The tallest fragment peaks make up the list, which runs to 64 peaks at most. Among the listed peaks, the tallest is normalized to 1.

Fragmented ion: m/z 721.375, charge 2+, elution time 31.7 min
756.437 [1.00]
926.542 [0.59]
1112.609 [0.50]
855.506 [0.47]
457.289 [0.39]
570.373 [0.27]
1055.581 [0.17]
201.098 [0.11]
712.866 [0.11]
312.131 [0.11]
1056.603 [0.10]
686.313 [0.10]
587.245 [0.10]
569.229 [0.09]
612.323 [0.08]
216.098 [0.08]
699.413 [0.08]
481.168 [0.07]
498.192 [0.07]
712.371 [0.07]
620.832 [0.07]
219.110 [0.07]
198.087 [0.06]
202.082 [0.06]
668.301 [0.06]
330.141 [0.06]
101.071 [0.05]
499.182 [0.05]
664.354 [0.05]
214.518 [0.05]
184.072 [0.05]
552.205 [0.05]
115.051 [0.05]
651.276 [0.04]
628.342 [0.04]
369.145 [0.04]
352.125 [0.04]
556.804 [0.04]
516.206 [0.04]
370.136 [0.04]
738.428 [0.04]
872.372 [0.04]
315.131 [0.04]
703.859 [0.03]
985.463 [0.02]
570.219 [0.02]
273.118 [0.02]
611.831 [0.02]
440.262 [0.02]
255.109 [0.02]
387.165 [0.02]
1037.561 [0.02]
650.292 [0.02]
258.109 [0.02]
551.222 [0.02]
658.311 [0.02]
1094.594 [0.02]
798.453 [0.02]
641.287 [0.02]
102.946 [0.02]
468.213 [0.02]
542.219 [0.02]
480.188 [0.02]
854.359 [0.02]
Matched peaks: 457.29: y4 | 570.37: y5 | 699.41: y6 | 756.44: y7 | 855.51: y8 | 926.54: y9 | 1055.58: y10 | 1112.61: y11 | 556.80: y11++ | 620.83: y12++ | 664.35: y13++ | 115.05: b2 | 202.08: b3 | 330.14: b4 | 387.17: b5 | 516.21: b6 | 587.25: b7 | 686.31: b8 | 872.37: b10 | 985.46: b11 | 440.26: y4-NH3 | 738.43: y7-H2O | 1037.56: y10-H2O | 1094.59: y11-H2O | 611.83: y12-H2O++ | 612.32: y12-NH3++ | 184.07: b3-H2O | 312.13: b4-H2O | 370.14: b5-NH3 | 498.19: b6-H2O | 499.18: b6-NH3 | 569.23: b7-H2O | 570.22: b7-NH3 | 668.30: b8-H2O | 854.36: b10-H2O | 712.37: precursor-H2O++ | 712.87: precursor-NH3++ | 198.09: internal SQ-H2O | 216.10: internal SQ | 255.11: internal GSQ-H2O | 258.11: internal GEA | 273.12: internal GSQ | 315.13: internal QGE | 101.07: imm(Q)
Proposed peptide: GGSQGEAVGELPRGK
Confidence: 99%
Monoisotopic mass: 1440.7321 Da
Residues whose order the peaks leave open: P12-K15

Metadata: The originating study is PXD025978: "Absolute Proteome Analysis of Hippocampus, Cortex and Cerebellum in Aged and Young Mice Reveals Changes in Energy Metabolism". Source organism: Mus musculus. Sample conditions: strain: C57BL/10J; extract: SDS lysate, MED FASP LysC and trypsin digest. Proteins were cut into peptides with trypsin. Fragment spectra were generated by HCD and measured on Q Exactive HF.